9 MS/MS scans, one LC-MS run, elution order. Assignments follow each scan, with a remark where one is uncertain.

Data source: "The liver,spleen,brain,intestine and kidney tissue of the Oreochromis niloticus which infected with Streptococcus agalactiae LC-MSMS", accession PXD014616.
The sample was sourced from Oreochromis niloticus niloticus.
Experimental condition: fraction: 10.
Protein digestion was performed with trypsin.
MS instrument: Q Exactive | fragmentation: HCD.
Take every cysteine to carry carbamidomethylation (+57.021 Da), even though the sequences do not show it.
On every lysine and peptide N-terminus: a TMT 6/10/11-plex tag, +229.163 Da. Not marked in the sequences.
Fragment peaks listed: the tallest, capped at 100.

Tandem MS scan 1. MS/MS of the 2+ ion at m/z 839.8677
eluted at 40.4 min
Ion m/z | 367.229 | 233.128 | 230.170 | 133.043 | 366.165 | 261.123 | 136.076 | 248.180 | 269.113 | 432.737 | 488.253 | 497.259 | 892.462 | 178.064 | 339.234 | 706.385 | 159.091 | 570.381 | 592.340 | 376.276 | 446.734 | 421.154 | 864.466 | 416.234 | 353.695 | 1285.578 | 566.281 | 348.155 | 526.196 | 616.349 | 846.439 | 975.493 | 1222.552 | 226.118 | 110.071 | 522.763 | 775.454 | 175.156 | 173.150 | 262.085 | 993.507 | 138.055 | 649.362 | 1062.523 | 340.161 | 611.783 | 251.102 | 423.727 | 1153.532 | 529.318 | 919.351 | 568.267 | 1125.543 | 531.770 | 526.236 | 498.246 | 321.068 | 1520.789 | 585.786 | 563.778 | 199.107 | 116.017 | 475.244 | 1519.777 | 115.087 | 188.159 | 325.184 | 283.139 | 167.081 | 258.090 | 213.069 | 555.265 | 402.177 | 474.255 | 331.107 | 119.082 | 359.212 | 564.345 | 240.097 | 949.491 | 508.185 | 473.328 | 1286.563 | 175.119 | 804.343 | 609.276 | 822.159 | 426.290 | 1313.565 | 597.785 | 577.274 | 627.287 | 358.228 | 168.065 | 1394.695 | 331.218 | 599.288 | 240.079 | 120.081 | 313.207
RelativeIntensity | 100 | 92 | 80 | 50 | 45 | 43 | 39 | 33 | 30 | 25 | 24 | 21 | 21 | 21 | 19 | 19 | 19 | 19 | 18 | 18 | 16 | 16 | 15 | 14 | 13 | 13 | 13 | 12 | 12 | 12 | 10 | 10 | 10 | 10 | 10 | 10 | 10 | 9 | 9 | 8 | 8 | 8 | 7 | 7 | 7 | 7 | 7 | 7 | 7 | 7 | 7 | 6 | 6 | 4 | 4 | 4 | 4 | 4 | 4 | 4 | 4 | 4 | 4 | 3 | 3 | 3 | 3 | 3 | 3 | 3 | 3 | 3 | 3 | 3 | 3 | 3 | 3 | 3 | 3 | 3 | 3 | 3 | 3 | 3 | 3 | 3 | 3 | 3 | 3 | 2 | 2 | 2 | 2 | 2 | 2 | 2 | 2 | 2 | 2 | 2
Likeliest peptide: HPQGGWTCCPYS
Certainty: 99%
Competing matches: none
Molecular formula: C70[13C]4H104N19[15N]O21S2
Intensity explained: 55%
Backbone bonds with an ion: 9 of 11
Peak annotations:
110.071 → imm. H
133.043 → imm. C(cam)
136.076 → imm. Y
159.091 → imm. W
230.170 → whole tag
251.102 → y2-H2O
269.113 → y2
283.139 → int(PQG)
339.234 → a1
340.161 → int(PQGG)
348.155 → y3-H2O
366.165 → y3
367.229 → b1
402.177 → int(GGWT)
421.154 → int(CPY)
446.734 → b6++
488.253 → b7-H2O++
497.259 → b7++
508.185 → y4-H2O
526.196 → y4
526.236 → int(PQGGW)
564.345 → a3
568.267 → b8-H2O++
577.274 → b8++
592.340 → b3
627.287 → int(PQGGWT)
649.362 → b4
706.385 → b5
864.466 → a6
892.462 → b6
975.493 → b7-H2O
993.507 → b7
1125.543 → a8
1153.532 → b8
1285.578 → a9
1313.565 → b9

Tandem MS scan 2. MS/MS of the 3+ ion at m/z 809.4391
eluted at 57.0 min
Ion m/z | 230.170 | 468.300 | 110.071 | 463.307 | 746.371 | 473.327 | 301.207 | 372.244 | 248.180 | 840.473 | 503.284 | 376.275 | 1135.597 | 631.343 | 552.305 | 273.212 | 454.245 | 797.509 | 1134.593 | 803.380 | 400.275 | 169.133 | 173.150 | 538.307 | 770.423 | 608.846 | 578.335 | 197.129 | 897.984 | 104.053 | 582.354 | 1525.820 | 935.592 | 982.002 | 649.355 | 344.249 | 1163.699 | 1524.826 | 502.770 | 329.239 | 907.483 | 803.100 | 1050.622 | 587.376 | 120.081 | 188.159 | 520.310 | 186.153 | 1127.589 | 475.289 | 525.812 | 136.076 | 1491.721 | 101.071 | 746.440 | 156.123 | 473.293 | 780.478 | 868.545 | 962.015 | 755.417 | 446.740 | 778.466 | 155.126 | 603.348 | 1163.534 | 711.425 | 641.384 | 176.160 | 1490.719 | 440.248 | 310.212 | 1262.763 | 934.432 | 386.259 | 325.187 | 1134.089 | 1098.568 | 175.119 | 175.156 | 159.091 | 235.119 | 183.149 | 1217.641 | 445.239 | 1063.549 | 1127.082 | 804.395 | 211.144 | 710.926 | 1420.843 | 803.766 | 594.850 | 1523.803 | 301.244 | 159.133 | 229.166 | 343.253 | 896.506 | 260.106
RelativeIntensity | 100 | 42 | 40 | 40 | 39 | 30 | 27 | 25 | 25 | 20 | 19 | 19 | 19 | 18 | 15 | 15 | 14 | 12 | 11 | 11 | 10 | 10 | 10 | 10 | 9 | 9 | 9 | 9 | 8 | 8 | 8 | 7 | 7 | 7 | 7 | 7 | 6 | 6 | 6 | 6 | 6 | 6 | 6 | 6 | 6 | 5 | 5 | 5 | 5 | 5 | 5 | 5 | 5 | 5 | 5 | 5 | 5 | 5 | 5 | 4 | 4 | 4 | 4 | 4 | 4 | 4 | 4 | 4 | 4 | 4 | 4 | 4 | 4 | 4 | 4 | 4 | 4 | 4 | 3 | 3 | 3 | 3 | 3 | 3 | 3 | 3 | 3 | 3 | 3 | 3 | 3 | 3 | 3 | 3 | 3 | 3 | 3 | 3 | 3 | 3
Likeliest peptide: AAMQN[+0.9840]GMASAVLDKDSK as its M+1 isotope
Certainty: 90%
Competing matches: none
Molecular formula: C94[13C]12H180N23[15N]3O33S2
Intensity explained: 53%
Backbone bonds with an ion: 14 of 16
Source protein: Vitellogenin 3, phosvitinless (vtg3, A0A669BEG9)
Species: Oreochromis niloticus
Peak annotations:
101.071 → imm. Q
104.053 → imm. M
230.170 → whole tag
260.106 → int(MQ)
273.212 → a1
301.207 → b1
344.249 → a2
372.244 → b2
376.275 → y1
463.307 → y2
468.300 → y4++
473.293 → int(DK)
475.289 → a3
503.284 → b3
525.812 → y5++
578.335 → y3
582.354 → y6++
603.348 → a4
631.343 → b4
710.926 → y9++
711.425 → y9++ 13C
746.371 → b5
746.440 → y10++
803.100 → prec-H2O+++
840.473 → y12++
897.984 → y13++
934.432 → b7
935.592 → y4
962.015 → y14++
982.002 → b15++
1050.622 → y5
1163.534 → b10
1163.699 → y6
1262.763 → y7
1420.843 → y9
1490.719 → b13
1491.721 → b13 13C

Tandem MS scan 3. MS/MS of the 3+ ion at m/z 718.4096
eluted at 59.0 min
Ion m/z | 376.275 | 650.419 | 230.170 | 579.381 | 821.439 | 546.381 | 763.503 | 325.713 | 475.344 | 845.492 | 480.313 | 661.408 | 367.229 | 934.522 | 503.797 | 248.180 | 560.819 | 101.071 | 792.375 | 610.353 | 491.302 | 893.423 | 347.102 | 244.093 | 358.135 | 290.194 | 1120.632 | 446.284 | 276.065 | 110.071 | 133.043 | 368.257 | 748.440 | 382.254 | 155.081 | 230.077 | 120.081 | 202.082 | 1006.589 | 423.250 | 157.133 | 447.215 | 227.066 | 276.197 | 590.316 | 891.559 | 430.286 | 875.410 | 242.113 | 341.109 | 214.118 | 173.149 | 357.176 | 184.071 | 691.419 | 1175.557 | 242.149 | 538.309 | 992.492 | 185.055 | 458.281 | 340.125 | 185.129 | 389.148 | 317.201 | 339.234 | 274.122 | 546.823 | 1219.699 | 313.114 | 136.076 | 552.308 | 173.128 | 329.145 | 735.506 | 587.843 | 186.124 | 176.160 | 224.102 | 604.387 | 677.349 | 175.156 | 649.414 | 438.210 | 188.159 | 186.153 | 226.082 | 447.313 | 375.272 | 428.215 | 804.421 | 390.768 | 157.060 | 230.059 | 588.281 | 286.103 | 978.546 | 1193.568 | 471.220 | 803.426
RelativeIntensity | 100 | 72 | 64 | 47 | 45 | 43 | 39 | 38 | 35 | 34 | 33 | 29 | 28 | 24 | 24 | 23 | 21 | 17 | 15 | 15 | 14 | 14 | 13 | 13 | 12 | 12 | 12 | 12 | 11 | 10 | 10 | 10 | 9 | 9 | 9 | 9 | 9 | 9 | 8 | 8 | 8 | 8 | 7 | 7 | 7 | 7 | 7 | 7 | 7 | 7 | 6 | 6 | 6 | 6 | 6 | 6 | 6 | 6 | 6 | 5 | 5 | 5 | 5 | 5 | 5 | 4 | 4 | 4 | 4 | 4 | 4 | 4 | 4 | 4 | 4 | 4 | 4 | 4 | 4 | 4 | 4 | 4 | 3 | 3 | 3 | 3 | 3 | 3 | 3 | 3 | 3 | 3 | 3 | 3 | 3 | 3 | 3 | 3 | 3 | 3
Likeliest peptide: HLVAIQDNVICDAVK
Certainty: 99%
Competing matches: none
Molecular formula: C89[13C]8H163N23[15N]2O27S
Intensity explained: 73%
Backbone bonds with an ion: 14 of 14
Peak annotations:
101.071 → imm. Q
110.071 → imm. H
133.043 → imm. C(cam)
157.133 → int(AI-CO)
185.129 → int(AI)
186.124 → int(NV-CO)
202.082 → int(DN-CO)
214.118 → int(NV)
230.077 → int(DN)
230.170 → whole tag
242.149 → int(IQ)
244.093 → int(QD)
274.122 → int(IC)
276.065 → int(CD)
290.194 → b3++
325.713 → b4++
329.145 → int(DNV)
339.234 → a1
347.102 → int(CDA)
357.176 → int(IQD)
358.135 → int(QDN)
367.229 → b1
376.275 → y1
382.254 → b5++
389.148 → int(ICD)
428.215 → int(AIQD)
446.284 → b6++
471.220 → int(IQDN)
475.344 → y2
480.313 → b2
503.797 → b7++
546.381 → y3
552.308 → b8-NH3++
560.819 → b8++
579.381 → b3
610.353 → b9++
650.419 → b4
661.408 → y4
735.506 → a5
763.503 → b5
803.426 → y5-H2O
804.421 → b12++
821.439 → y5
891.559 → b6
934.522 → y6
1006.589 → b7
1120.632 → b8
1219.699 → b9

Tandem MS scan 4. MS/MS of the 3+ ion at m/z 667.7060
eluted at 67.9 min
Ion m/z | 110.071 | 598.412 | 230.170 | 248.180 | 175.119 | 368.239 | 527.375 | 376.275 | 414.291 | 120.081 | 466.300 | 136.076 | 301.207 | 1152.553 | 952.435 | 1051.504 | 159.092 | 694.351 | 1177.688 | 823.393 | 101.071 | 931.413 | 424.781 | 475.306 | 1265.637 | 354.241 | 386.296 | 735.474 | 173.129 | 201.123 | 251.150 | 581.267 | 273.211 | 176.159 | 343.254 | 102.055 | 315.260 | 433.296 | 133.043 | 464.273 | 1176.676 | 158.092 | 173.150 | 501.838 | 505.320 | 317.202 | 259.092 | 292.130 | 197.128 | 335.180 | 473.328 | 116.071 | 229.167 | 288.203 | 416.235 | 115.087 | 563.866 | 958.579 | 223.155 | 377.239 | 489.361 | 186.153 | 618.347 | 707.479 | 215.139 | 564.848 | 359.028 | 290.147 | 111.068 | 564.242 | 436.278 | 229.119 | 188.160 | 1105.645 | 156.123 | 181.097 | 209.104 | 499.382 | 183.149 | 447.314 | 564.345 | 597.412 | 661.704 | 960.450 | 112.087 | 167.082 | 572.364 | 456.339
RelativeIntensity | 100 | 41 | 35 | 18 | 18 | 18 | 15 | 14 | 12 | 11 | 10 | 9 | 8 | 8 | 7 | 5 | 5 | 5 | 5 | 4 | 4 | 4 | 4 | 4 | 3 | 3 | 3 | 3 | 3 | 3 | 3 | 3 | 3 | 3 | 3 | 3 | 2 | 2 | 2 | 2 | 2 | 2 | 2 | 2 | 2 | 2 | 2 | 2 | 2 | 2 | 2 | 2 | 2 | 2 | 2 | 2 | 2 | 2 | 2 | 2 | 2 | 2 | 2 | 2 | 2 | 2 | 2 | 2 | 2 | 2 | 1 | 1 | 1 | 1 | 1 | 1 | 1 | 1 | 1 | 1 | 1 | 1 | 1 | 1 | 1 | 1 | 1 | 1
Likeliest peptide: AIIAHLTVEEIYQDR as its M+1 isotope
Certainty: 99%
Competing matches: none
Molecular formula: C87[13C]4H147N22[15N]O27
Intensity explained: 73%
Backbone bonds with an ion: 13 of 14
Source protein: Flotillin (FLOT1, A0A669BWN0)
Species: Oreochromis niloticus
Peak annotations:
101.071 → imm. Q
102.055 → imm. E
110.071 → imm. H
112.087 → imm. R-NH3
136.076 → imm. Y
158.092 → y1-NH3
173.129 → int(TV-CO)
175.119 → y1
197.128 → int(LT-H2O)
201.123 → int(TV)
209.104 → int(AH)
215.139 → int(LT)
223.155 → int(HL-CO)
229.119 → int(VE)
230.170 → whole tag
251.150 → int(HL)
259.092 → int(EE)
273.211 → a1
290.147 → y2
292.130 → int(YQ)
301.207 → b1
368.239 → b5++
386.296 → a2
414.291 → b2
424.781 → b6++
466.300 → b7-H2O++
475.306 → b7++
499.382 → a3
527.375 → b3
564.242 → y4-NH3
581.267 → y4
598.412 → b4
694.351 → y5
707.479 → a5
735.474 → b5
823.393 → y6
952.435 → y7
1051.504 → y8
1152.553 → y9
1265.637 → y10

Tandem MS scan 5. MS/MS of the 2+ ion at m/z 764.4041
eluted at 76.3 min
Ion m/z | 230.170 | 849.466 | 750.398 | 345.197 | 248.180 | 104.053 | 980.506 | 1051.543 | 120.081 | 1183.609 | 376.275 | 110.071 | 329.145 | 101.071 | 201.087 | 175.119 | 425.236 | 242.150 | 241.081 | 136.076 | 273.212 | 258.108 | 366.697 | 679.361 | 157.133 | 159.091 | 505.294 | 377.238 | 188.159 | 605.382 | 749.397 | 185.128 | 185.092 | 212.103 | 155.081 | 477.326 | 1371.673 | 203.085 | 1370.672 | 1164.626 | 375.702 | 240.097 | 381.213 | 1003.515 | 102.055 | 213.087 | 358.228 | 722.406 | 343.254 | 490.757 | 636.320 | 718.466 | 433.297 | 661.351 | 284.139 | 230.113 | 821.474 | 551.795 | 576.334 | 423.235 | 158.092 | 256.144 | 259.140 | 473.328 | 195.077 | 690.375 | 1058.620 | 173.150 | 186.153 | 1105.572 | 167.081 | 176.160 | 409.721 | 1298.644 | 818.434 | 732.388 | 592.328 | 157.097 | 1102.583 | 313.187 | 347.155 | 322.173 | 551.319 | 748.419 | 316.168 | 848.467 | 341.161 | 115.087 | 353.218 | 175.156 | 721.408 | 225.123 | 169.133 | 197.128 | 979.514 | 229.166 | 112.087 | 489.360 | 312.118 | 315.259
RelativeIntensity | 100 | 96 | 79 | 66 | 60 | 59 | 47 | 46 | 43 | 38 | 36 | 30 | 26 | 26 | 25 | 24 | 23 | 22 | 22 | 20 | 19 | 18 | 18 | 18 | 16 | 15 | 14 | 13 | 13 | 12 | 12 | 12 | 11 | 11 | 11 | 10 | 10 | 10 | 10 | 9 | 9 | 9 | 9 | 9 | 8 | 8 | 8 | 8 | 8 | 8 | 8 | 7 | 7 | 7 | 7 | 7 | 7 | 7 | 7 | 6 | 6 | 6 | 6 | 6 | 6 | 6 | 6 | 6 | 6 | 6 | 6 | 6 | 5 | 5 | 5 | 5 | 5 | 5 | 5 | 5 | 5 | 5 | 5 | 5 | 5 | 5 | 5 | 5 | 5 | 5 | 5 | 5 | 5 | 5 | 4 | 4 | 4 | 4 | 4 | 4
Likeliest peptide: N[+0.9840]GFSIIGGEFTR
Certainty: 65%
Competing matches: none
Peak annotations:
102.055 → imm. E
112.087 → imm. R-NH3
120.081 → imm. F
158.092 → y1-NH3
175.119 → y1
230.170 → whole tag
259.140 → y2-NH3
345.197 → b1
423.235 → y3
636.320 → b4
721.408 → a5
749.397 → b5
979.514 → y9
1105.572 → b9
1183.609 → y11

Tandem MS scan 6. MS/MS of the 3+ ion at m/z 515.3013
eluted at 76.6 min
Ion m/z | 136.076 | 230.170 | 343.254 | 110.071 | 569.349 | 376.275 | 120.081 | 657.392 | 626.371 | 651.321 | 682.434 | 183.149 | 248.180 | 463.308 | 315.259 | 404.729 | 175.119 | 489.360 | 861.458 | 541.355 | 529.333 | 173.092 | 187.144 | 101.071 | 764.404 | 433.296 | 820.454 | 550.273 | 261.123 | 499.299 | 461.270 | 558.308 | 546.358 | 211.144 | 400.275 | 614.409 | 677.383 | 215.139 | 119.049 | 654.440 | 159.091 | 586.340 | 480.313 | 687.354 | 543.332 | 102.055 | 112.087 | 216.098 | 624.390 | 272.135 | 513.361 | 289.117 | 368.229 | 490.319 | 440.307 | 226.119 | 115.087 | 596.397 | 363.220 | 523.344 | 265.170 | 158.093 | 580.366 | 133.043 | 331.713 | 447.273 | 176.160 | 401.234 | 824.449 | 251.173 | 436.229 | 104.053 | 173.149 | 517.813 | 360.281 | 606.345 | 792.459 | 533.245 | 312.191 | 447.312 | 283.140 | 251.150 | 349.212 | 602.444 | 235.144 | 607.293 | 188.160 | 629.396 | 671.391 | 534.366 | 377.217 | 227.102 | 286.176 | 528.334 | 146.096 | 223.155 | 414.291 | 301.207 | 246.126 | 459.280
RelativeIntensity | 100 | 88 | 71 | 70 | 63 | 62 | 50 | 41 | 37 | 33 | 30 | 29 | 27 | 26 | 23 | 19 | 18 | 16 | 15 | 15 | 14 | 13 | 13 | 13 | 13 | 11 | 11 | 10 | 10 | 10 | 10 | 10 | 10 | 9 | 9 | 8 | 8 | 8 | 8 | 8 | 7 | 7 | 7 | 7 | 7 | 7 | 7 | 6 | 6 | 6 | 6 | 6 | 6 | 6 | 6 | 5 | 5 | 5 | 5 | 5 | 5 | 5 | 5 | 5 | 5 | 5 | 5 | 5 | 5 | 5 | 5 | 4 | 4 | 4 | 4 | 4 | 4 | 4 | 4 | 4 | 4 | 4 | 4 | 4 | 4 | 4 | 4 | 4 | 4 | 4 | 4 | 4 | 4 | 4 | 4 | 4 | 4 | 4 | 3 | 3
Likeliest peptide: LPELPITNFNR as its M+1 isotope
Certainty: 99%
Competing matches: none
Molecular formula: C68[13C]4H116N17[15N]O19
Intensity explained: 36%
Backbone bonds with an ion: 9 of 10
Source protein: Filamin A (flna, I3KN85)
Species: Oreochromis niloticus
Peak annotations:
102.055 → imm. E
112.087 → imm. R-NH3
120.081 → imm. F
158.093 → y1-NH3
175.119 → y1
230.170 → whole tag
272.135 → y2-NH3
312.191 → int(PIT)
315.259 → a1
343.254 → b1
436.229 → y3
440.307 → b2
533.245 → y4-NH3
541.355 → a3
550.273 → y4
569.349 → b3
651.321 → y5
654.440 → a4
682.434 → b4
764.404 → y6
861.458 → y7

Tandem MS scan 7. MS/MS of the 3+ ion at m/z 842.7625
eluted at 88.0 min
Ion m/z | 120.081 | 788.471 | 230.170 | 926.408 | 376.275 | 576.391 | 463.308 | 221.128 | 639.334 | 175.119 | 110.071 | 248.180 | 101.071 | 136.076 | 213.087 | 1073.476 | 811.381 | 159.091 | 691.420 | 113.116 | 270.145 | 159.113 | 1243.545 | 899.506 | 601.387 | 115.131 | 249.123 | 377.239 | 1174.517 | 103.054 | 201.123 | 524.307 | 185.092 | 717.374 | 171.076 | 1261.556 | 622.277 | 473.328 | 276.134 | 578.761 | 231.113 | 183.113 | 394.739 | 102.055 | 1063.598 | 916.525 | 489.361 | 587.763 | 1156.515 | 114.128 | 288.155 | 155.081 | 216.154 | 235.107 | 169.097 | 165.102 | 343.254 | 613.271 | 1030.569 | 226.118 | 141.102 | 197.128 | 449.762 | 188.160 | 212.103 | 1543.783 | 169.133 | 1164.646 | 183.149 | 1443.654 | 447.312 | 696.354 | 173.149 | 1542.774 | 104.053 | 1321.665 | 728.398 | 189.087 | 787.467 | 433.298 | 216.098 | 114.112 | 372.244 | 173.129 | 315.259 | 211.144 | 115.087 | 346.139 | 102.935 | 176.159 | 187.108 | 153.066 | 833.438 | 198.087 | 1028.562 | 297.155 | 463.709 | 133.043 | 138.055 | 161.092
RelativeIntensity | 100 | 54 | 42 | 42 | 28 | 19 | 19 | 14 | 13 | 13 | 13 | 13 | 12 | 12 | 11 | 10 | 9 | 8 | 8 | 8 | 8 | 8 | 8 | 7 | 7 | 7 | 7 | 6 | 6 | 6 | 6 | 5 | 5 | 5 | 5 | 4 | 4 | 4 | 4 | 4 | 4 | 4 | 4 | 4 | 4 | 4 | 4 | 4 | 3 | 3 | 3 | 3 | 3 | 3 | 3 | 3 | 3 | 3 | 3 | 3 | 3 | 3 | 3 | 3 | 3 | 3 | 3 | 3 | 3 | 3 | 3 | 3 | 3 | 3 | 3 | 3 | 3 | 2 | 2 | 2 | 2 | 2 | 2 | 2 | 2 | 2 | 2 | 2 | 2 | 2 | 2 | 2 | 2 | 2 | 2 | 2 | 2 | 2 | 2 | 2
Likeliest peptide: FFDGDDFTSVTFQPDLSK as its M+2 isotope
Certainty: 99%
Competing matches: none
Molecular formula: C111[13C]8H172N22[15N]2O36
Intensity explained: 70%
Backbone bonds with an ion: 17 of 17
Source protein: DNA topoisomerase 2 (TOP2B, A0A669BKC2)
Species: Oreochromis niloticus
Peak annotations:
101.071 → imm. Q
120.081 → imm. F
159.113 → int(SV-CO)
161.092 → int(TS-CO)
169.097 → int(SV-H2O)
171.076 → int(TS-H2O)
173.129 → int(VT-CO)
183.113 → int(VT-H2O)
185.092 → int(PD-CO)
187.108 → int(SV)
189.087 → int(TS)
201.123 → int(VT)
213.087 → int(PD)
221.128 → int(FT-CO)
226.118 → int(QP)
230.170 → whole tag
231.113 → int(FT-H2O)
249.123 → int(FT)
270.145 → int(TSV-H2O)
276.134 → int(FQ)
288.155 → int(TSV)
376.275 → y1
377.239 → b1
394.739 → y5++
449.762 → y6-H2O++
463.308 → y2
524.307 → b2
576.391 → y3
639.334 → b3
691.420 → y4
696.354 → b4
788.471 → y5
811.381 → b5
899.506 → y6-NH3
916.525 → y6
926.408 → b6
1063.598 → y7
1073.476 → b7
1156.515 → b8-H2O
1164.646 → y8
1174.517 → b8
1243.545 → b9-H2O
1261.556 → b9
1443.654 → b11-H2O

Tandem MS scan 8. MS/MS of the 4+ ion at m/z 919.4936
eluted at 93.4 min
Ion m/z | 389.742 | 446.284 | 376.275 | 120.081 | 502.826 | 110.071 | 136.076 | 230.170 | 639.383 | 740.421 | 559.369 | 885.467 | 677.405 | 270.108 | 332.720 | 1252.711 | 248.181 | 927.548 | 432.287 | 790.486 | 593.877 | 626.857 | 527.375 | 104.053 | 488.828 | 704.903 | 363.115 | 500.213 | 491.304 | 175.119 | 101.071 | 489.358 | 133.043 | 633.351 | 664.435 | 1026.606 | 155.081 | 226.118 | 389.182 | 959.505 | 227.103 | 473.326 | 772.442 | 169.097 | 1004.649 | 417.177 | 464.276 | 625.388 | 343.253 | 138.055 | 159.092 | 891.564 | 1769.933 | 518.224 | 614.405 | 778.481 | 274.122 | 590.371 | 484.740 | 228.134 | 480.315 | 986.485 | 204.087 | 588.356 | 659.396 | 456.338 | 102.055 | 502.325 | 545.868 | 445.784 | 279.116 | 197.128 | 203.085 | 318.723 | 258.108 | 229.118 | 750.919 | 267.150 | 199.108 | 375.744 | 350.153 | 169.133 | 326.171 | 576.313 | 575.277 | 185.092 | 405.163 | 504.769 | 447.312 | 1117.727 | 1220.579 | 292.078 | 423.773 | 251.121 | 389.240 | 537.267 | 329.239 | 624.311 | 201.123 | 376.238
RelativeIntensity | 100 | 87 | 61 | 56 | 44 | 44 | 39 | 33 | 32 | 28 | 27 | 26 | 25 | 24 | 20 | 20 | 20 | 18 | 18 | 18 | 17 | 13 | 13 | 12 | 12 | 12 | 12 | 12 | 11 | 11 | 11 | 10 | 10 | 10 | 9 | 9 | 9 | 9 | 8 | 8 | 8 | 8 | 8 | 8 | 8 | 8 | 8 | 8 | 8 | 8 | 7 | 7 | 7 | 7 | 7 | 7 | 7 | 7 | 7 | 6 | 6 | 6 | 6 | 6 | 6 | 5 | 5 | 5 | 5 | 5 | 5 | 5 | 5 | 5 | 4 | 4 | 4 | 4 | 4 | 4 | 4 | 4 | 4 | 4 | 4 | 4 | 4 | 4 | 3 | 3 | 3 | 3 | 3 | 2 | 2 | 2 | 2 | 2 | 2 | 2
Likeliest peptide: ILAHNLILCMAMFFPGDFTPEVHLSVDK as its M+1 isotope
Certainty: 99%
Competing matches: none
Molecular formula: C164[13C]8H267N37[15N]2O43S3
Intensity explained: 73%
Backbone bonds with an ion: 21 of 27
Source protein: Hemoglobin subunit alpha-B (LOC109201896, A0A669CYL7)
Species: Oreochromis niloticus
Peak annotations:
102.055 → imm. E
104.053 → imm. M
110.071 → imm. H
120.081 → imm. F
133.043 → imm. C(cam)
155.081 → int(PG)
199.108 → int(TP)
201.123 → int(LS)
203.085 → int(MA)
227.103 → int(PE)
228.134 → int(NL)
229.118 → int(EV)
230.170 → whole tag
251.121 → int(MF-CO)
270.108 → int(PGD)
274.122 → int(LC)
279.116 → int(MF)
292.078 → int(CM)
326.171 → int(PEV)
332.720 → b4++
343.253 → b1
350.153 → int(AMF)
363.115 → int(CMA)
376.275 → y1
389.742 → b5++
405.163 → int(LCM)
417.177 → int(FPGD)
446.284 → b6++
456.338 → b2
464.276 → y6++
491.304 → y2
502.826 → b7++
518.224 → int(PGDFT)
527.375 → b3
559.369 → b8++
576.313 → int(PEVHL)
590.371 → y3
626.857 → y9++
639.383 → b9++
659.396 → y4-H2O
664.435 → b4
677.405 → y4
704.903 → b10++
740.421 → b11++
750.919 → y11++
778.481 → b5
790.486 → y5
885.467 → y14++
891.564 → b6
927.548 → y6
1004.649 → b7
1026.606 → y7
1117.727 → b8
1252.711 → y9
1769.933 → y14

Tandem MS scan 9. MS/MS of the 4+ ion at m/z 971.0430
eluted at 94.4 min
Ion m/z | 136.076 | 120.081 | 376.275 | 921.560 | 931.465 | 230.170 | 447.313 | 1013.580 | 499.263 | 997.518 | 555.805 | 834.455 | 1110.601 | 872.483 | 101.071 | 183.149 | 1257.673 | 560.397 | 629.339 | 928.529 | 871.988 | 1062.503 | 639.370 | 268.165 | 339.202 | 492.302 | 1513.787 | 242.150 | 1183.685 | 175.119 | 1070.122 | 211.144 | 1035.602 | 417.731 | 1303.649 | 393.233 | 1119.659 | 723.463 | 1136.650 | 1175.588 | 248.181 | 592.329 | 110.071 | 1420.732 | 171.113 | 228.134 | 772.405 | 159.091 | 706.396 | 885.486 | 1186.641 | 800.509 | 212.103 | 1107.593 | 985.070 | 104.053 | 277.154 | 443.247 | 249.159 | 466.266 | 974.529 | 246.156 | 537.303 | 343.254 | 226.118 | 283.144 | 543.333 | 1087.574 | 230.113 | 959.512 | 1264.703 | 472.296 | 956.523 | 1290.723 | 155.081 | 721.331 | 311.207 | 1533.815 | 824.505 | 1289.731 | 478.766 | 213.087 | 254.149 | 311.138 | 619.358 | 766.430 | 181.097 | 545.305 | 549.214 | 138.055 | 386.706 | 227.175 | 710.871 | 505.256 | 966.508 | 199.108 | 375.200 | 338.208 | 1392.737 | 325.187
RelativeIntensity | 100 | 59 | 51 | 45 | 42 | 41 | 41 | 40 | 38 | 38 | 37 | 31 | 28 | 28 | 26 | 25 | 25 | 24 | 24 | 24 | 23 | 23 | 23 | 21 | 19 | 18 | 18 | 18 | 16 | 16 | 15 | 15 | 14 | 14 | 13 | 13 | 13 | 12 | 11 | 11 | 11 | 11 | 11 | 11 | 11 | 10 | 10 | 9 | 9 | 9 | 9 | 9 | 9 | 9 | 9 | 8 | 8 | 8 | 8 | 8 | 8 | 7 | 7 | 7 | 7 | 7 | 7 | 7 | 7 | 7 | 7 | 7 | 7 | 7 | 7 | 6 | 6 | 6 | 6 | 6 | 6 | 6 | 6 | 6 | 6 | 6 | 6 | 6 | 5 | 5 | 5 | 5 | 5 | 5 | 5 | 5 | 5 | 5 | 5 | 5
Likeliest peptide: YVFPPELERPTLAIIGLVQPLGAIMPISEMQAR as its M+2 isotope
Certainty: 99%
Competing matches: none
Molecular formula: C176[13C]4H293N42[15N]O47S2
Intensity explained: 44%
Backbone bonds with an ion: 18 of 32
Source protein: Flavin-containing monooxygenase (LOC106096475, A0A669D1D8)
Species: Oreochromis niloticus
Peak annotations:
101.071 → imm. Q
104.053 → imm. M
120.081 → imm. F
136.076 → imm. Y
175.119 → y1
230.170 → whole tag
242.150 → int(LGA)
246.156 → y2
268.165 → int(PLG)
325.187 → int(VQP)
339.202 → int(QPL)
393.233 → b1
492.302 → b2
505.256 → y4
639.370 → b3
721.331 → y6
871.988 → b13++
872.483 → y32++++
928.529 → b14++
931.465 → y8
985.070 → b15++
1013.580 → b16++
1062.503 → y9
1070.122 → b17++
1119.659 → b18++
1175.588 → y10
1183.685 → b19++
1186.641 → b8-H2O
1303.649 → y12
1513.787 → y14